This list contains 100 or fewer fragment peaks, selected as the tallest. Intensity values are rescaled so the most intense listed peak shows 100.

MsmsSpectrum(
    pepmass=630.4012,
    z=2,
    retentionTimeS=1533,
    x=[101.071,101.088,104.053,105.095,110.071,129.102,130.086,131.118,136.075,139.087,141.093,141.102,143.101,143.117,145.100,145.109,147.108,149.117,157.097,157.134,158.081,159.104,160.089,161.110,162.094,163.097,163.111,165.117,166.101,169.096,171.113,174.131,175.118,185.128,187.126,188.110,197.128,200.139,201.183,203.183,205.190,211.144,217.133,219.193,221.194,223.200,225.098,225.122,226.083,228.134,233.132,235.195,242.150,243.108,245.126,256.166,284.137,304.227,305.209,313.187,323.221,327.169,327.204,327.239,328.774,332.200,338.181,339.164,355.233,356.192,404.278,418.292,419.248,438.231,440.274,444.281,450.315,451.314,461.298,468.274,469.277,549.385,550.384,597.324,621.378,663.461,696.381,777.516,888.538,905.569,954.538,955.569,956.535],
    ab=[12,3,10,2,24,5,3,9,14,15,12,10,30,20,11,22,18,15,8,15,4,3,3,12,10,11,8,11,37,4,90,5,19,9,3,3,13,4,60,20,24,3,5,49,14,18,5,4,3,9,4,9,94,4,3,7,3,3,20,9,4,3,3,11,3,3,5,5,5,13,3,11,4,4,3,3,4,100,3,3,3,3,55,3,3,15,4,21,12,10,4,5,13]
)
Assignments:
mz,ion
451.314,y1 +K[iTRAQ8plex]
550.384,y2 +V
777.516,y4 +NL
905.569,y5 +Q
171.113,b2 +VA
242.150,b3 +A
355.233,b4 +L
888.538,y5-NH3
143.117,a2
327.239,a4
256.166,internal AAL
313.187,internal ALQ
327.204,internal NLV
356.192,internal LQN
469.277,internal LQNL
101.071,immonium Q
305.209,intact tag
Best match: VAALQNLVK[iTRAQ8plex], probability 0.99
Chemical formula: C50[13C]7H102N15[15N]O15
Theoretical neutral mass: 1258.7916 Da
Mass error: -3.0 ppm
Explained intensity: 40%
Backbone bonds with an ion: 6 of 8
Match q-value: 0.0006
Order not shown by the fragments: V1-A2, N6-L7

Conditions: The peptides come from proteins digested with trypsin. Acquisition instrument: Q Exactive.